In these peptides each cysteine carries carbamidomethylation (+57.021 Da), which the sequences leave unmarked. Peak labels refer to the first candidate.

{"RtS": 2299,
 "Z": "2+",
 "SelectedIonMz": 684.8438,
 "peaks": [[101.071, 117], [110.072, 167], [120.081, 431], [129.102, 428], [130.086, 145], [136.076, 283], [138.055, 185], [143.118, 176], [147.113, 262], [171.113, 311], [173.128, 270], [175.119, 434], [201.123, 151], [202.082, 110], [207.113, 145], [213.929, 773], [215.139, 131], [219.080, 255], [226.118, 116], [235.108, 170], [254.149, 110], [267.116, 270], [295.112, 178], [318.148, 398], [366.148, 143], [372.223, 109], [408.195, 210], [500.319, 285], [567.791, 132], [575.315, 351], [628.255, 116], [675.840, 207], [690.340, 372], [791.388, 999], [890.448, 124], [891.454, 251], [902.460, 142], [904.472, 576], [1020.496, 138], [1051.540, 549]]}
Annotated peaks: 147.113 = y1, 575.315 = y5, 690.340 = y6, 791.388 = y7, 904.472 = y8, 1051.540 = y9, 171.113 = b2, 318.148 = b3, 129.102 = y1-H2O, 130.086 = y1-NH3, 254.149 = b3-CH4SO, 143.118 = a2, 675.840 = parent-H2O^2+, 202.082 = internal SN, 215.139 = internal LT, 219.080 = internal AM[Oxidation], 267.116 = internal M[Oxidation]F-CO, 295.112 = internal M[Oxidation]F, 366.148 = internal AM[Oxidation]F, 408.195 = internal M[Oxidation]FL, 120.081 = Imm-F
Proposed peptide: VAM[Oxidation]FLTDSNNIK, 99%
Molecular formula: C59H97N15O20S
Precursor error: -1.8 ppm
Backbone bonds with an ion: 7 of 11
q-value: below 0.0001
Taxon: Homo sapiens
Order not shown by the fragments: V1-A2, S8-I11

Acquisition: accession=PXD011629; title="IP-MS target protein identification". Conditions of this sample: material: SDS-PAGE gel band of immunoprecipitate; treatment: immunoprecipitation with monoclonal antibody; extract: antibody pull-down, in-gel digest. Protein cleavage by trypsin. Tandem mass spectra were obtained by HCD.